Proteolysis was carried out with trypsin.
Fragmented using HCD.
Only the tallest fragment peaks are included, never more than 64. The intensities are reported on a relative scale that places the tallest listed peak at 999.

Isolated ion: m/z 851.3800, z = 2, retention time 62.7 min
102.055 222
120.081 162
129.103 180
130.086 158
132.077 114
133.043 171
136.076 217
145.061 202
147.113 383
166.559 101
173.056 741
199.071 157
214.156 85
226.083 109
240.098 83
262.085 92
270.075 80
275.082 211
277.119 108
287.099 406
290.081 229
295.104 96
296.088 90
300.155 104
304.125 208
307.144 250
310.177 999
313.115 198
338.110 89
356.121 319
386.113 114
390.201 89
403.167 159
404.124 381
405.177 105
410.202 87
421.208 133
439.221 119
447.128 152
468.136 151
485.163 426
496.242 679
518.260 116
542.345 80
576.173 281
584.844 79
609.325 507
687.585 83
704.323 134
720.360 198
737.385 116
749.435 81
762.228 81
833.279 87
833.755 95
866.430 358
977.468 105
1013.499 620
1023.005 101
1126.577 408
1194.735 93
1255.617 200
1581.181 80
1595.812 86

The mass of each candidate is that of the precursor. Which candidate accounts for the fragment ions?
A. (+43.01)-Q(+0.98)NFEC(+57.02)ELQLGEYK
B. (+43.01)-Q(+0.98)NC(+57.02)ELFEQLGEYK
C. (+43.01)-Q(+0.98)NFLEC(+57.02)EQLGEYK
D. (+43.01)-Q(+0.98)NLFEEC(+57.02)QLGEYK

Pick B, (+43.01)-Q(+0.98)NC(+57.02)ELFEQLGEYK.

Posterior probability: 90%
Could also be: (+43.01)-QN(+0.98)C(+57.02)ELFEQLGEYK [10%]
Explained peaks, assuming the first: 147.11 -> y_1; 310.18 -> y_2; 439.22 -> y_3; 496.24 -> y_4; 609.33 -> y_5; 737.39 -> y_6; 866.43 -> y_7; 1013.50 -> y_8; 1126.58 -> y_9; 1255.62 -> y_10; 173.06 -> b_1; 287.10 -> b_2; 447.13 -> b_3; 576.17 -> b_4; 129.10 -> y_1-H2O; 130.09 -> y_1-NH3; 421.21 -> y_3-H2O; 720.36 -> y_6-NH3; 270.08 -> b_2-NH3; 145.06 -> a_1; 262.09 -> C(+57.02)E-CO internal; 275.08 -> NC(+57.02) internal; 277.12 -> FE internal; 290.08 -> C(+57.02)E internal; 300.16 -> LGE internal; 386.11 -> NC(+57.02)E-H2O internal; 390.20 -> ELF internal; 403.17 -> C(+57.02)EL internal; 404.12 -> NC(+57.02)E internal; 405.18 -> FEQ internal; 518.26 -> LFEQ internal; 102.06 -> Imm-E; 120.08 -> Imm-F; 133.04 -> Imm-C(cam); 136.08 -> Imm-Y